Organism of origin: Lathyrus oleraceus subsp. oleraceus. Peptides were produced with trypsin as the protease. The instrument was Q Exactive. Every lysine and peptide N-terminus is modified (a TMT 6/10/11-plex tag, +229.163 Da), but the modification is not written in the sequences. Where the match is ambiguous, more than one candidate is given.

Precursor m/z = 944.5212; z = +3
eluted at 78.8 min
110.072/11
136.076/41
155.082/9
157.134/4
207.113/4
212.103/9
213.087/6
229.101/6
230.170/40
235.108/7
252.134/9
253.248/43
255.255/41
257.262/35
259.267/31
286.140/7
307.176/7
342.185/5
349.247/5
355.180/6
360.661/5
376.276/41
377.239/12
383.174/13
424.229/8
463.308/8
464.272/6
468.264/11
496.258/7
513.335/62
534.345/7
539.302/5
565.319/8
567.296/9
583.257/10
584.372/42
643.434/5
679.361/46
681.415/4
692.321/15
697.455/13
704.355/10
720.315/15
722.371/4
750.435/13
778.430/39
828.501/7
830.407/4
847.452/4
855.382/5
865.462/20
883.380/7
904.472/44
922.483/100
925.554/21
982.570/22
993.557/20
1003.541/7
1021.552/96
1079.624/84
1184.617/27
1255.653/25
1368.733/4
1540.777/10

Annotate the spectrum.
376.276 is y1 +K, 513.335 is y2 +H, 584.372 is y3 +A, 697.455 is y4 +L, 828.501 is y5 +M, 925.554 is y6 +P, 982.570 is y7 +G, 1079.624 is y8 +P, 377.239 is b1 +F, 464.272 is b2 +S, 565.319 is b3 +T, 679.361 is b4 +N, 778.430 is b5 +V, 865.462 is b6 +S, 922.483 is b7 +G, 1021.552 is b8 +V, 1184.617 is b9 +Y, 1255.653 is b10 +A, 1368.733 is b11 +I, 1540.777 is b13 +GD, 847.452 is b6-H2O, 904.472 is b7-H2O, 1003.541 is b8-H2O, 349.247 is a1, 750.435 is a5, 993.557 is a8, 155.082 is int(PG), 207.113 is int(YA-CO), 229.101 is int(PM), 235.108 is int(YA), 252.134 is int(PGP), 286.140 is int(IGD), 342.185 is int(PML), 383.174 is int(PGPM), 496.258 is int(PGPML), 567.296 is int(PGPMLA), 110.072 is Imm-H, 136.076 is Imm-Y, 230.170 is intact tag

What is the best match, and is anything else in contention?
FSTNVSGVYAIGDVIPGPMLAHK
Assignment confidence: firm

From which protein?
Dihydrolipoyl dehydrogenase, mitochondrial (LPD, P31023, Pisum sativum), residues 336 to 358.

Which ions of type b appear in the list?
b1, b2, b3, b4, b5, b6, b7, b8, b9, b10, b11 and b13.